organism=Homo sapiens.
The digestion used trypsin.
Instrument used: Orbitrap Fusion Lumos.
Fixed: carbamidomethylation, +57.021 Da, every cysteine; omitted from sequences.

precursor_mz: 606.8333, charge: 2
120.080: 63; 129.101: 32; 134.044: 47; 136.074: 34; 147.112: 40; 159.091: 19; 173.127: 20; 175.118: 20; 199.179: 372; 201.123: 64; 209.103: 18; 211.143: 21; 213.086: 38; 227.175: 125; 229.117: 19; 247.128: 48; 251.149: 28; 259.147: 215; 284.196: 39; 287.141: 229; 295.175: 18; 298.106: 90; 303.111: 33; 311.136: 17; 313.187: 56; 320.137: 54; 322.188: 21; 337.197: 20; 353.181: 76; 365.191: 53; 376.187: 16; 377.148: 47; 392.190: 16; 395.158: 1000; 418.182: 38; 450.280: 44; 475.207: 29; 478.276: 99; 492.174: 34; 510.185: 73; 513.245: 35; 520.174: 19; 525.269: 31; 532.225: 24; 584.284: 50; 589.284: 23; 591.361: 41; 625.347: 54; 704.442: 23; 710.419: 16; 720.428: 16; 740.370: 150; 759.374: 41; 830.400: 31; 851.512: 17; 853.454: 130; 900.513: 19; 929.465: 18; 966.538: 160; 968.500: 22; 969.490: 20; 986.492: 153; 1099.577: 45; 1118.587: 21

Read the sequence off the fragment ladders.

The precursor ion at m/z 606.8333 carries charge 2+, so its neutral mass is 1211.652 Da.

y fragments, read from the C-terminus, starting with one water and one proton (19.018):
y1 134.044: +115.026 = D
y2 247.128: +113.084 = L/I
y? 830.400: +583.272 = an unread stretch
y? 929.465: +99.065 = V
y? 986.492: +57.027 = G
y? 1099.577: +113.085 = L/I
Last y ion to whole peptide (MH+): 113.08 = L/I

Series: b; read from: N-terminus; start: a proton (1.007):
b2 227.175: +226.168 = a gap consistent with L/I + L/I
b3 284.196: +57.021 = G
b? 591.361: +307.165 = an unread stretch
b? 704.442: +113.081 = L/I
b? 851.512: +147.070 = F
b? 966.538: +115.026 = D
Whole peptide (MH+, less water) minus the last b ion: 228.11 = a gap that may be D + L/I, or E + V, or M + P (this step gives no order)

b 591.361 plus y 830.400 differs from the neutral mass plus two protons by 208.09 = a gap that may be A + H (this step gives no order)

Reading, N- to C-terminus: LLGV(208.09 Da)LFDLD (unresolved stretches are given as masses). L = Leu or Ile.

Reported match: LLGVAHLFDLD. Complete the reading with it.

208.09 Da is AH, whose residues add up to 208.096.
Peptide mass: 1211.655 Da (calculated).

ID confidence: 99%
Explained peaks: 134.044 is y_1+ | 247.128 is y_2+ | 830.400 is y_7+ | 929.465 is y_8+ | 986.492 is y_9+ | 1099.577 is y_10+ | 227.175 is b_2+ | 284.196 is b_3+ | 591.361 is b_6+ | 704.442 is b_7+ | 851.512 is b_8+ | 966.538 is b_9+ | 229.117 is y_2-H2O+ | 199.179 is a_2+ | 322.188 is internal AHL | 365.191 is internal GVAH | 376.187 is internal LFD | 513.245 is internal HLFD | 120.080 is immonium F